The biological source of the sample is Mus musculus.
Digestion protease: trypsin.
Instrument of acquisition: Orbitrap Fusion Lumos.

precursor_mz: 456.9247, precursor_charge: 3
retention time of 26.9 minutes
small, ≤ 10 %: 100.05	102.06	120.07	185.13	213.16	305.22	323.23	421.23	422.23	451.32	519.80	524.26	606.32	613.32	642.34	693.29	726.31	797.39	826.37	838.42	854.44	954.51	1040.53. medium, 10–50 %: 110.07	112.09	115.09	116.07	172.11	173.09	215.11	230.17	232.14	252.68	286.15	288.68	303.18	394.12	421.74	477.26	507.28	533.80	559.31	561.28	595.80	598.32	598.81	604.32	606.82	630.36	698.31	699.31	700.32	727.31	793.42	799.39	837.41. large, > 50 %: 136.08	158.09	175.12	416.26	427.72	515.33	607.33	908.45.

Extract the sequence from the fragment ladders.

With m/z 456.9247 and charge 3+, the precursor has a neutral mass of 1367.752 Da.

y series read C-terminus first; origin at water plus a proton (19.018):
y1 175.12: +156.10 = R
y2 232.14: +57.02 = G
y3 303.18: +71.04 = A
y4 416.26: +113.08 = L/I
y5 515.33: +99.07 = V
y6 630.36: +115.03 = D
y7 793.42: +163.06 = Y
y8 908.45: +115.03 = D
Gap from the last y ion to MH+: 460.31 = R with the terminal +304.21

The assignment is [+304.2071]-RDYDVLAGR, and calculation gives its mass as 1367.748 Da. The masses do not tell L from I, so that choice is not read from the ladders.

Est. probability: 99%
Peaks accounted for:
ion	m/z
b_4++	427.72
y_5+	515.33
Imm-Y	136.08
y_1+	175.12
y_4+	416.26
y_1-NH3+	158.09
y_8+	908.45
y_7+	793.42
b_2-NH3+	559.31
y_6+	630.36
y_3+	303.18
y_3-NH3+	286.15
Imm-R-NH3	112.09
y_2-NH3+	215.11
b_4-NH3+	837.41
b_2++	288.68
b_5++	477.26
y_2+	232.14
b_6++	533.80
DYD internal	394.12
b_4+	854.44
VL internal	213.16
intact tag	305.22
y_6-NH3+	613.32
LA internal	185.13